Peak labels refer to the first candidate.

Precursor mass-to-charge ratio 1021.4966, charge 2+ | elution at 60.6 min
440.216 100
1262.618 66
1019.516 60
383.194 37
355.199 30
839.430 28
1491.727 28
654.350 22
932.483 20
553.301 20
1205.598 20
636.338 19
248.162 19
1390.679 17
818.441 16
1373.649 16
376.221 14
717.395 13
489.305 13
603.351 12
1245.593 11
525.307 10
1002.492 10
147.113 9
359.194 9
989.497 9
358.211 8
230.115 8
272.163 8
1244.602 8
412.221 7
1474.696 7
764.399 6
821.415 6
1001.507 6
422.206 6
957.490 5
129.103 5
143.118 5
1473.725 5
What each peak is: 129.103 y1-H2O+, 147.113 y1+, 989.497 prec-CH4SO++, 1473.725 b13+
Sequence: IM[Oxidation]TFQHDEISAIAQM[Oxidation]FK (prob. 60%)

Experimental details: The sample was prepared from Saccharomyces cerevisiae. The sample: material: mitochondria; genotype: fmp40 deletion; method: Orbitrap Exploris 480, DDA positive mode. Digestion protease: trypsin. The data were collected using HCD fragmentation.